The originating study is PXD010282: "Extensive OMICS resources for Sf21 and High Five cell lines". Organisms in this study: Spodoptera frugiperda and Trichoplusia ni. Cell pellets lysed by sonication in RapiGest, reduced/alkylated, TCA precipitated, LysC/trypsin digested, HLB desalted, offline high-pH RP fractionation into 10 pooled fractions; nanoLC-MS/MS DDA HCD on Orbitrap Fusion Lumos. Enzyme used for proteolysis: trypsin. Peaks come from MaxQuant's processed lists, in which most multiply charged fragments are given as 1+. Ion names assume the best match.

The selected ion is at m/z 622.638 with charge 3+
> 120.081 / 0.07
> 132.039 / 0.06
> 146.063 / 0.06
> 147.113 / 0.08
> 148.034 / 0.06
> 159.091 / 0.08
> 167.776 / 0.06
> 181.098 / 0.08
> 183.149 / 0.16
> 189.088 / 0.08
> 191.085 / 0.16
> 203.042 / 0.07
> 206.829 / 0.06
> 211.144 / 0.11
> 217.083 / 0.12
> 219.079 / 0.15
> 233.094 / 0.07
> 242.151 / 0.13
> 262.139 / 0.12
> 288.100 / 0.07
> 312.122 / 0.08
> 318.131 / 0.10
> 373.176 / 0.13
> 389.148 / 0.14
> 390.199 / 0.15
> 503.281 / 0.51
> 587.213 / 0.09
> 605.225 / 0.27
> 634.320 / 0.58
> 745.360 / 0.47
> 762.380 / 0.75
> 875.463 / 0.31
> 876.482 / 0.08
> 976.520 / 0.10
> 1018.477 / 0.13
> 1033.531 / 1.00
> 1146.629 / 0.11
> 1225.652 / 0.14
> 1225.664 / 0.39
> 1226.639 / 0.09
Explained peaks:
147.113 y1
262.139 y2
390.199 y3
503.281 y4
634.320 y5
762.380 y6
875.463 y7
1033.531 y9
219.079 b2
745.360 y6-NH3
1225.664 y11-H2O
1226.639 y11-NH3
288.100 b3-H2O
389.148 b4-H2O
605.225 b6-H2O
191.085 a2
183.149 int PL-CO
189.088 int ST
211.144 int PL
217.083 int TD
242.151 int LQ
318.131 int TDT
Top candidate: MSSTDTPLGTLQMLQDK [99%]
PTMs: none; Elemental formula: C77H132N20O29S2; Calculated mass: 1864.8911 Da; Bonds covered: 9 of 16; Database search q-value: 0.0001; Precursor neutral mass: 1864.892 Da